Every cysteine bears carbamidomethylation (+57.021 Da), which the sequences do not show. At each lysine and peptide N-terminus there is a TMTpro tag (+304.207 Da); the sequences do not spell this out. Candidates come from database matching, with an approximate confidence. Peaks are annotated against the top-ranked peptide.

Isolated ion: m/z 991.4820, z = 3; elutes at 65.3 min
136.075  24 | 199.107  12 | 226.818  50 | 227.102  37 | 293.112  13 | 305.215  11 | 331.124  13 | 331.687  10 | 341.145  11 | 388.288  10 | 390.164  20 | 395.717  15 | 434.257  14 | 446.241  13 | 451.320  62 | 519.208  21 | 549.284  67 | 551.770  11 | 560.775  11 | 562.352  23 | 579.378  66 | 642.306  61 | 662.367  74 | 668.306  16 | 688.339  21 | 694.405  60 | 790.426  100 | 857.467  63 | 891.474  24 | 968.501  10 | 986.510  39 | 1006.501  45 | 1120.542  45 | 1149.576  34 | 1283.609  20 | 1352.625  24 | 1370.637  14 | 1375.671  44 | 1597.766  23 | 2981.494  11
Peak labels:
451.320	y1
579.378	y2
694.405	y3
857.467	y4
986.510	y5
1149.576	y6
1375.671	y8
688.339	y8++
434.257	b1
549.284	b2
662.367	b3
790.426	b4
891.474	b5
1006.501	b6
1120.542	b7
1283.609	b8
1370.637	b9
1597.766	b11
562.352	y2-NH3
968.501	y5-H2O
1352.625	b9-H2O
199.107	internal PE-CO
227.102	internal PE
293.112	internal EY
331.124	internal TDN
341.145	internal NPE
390.164	internal PEY
519.208	internal PEYE
136.075	imm(Y)
305.215	cleaved tag
Top hit: EDIQTDNYSLNPEYEYDQK
Probability correct: 99%
Molecular formula: C118[13C]14H196N26[15N]4O47
Monoisotopic mass: 2971.4220 Da
Mass error: +0.7 ppm
Bonds covered: 16 of 18
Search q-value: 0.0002
Protein match: Outer membrane protein (Bd2767, Q6MJK8)
Location: 122-140
Taxon: Bdellovibrio bacteriovorus
Neutral mass: 2971.424 Da
Order not fixed by the main ion series: L10-N11, P12-E13

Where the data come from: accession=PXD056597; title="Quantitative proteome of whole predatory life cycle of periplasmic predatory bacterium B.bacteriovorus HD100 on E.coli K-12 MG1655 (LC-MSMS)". Organism: Bdellovibrio bacteriovorus HD100. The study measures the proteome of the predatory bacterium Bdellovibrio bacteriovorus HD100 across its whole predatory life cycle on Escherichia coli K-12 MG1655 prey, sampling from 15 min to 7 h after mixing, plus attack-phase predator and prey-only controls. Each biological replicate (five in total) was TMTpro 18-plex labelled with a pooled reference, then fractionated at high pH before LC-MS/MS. Experimental condition: strain: HD100 and K-12 MG1655; material: cell pellet; genotype: wild type; medium: Ca/HEPES buffer. Proteins were digested with trypsin. Instrument of acquisition: Orbitrap Fusion Lumos.